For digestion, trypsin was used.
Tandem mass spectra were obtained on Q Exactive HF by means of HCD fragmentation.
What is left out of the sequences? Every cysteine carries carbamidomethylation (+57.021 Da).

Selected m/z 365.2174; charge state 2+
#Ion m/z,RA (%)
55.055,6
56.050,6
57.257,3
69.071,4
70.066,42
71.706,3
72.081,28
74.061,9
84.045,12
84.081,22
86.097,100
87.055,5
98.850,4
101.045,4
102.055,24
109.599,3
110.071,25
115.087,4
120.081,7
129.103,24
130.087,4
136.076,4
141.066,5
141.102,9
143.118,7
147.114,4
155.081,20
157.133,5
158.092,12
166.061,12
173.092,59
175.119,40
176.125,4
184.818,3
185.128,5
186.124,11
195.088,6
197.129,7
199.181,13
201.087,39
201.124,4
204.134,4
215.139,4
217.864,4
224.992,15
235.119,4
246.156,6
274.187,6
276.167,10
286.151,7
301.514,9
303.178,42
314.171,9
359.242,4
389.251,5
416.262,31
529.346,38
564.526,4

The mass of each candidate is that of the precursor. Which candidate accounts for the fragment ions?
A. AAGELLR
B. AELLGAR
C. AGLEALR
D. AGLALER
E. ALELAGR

Candidate B.

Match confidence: 98%
Peak annotations:
175.119 → y1
246.156 → y2
303.178 → y3
416.262 → y4
529.346 → y5
201.087 → b2
314.171 → b3
158.092 → y1-NH3
286.151 → y3-NH3
173.092 → a2
84.045 → Imm-E-H2O
86.097 → Imm-L/I
102.055 → Imm-E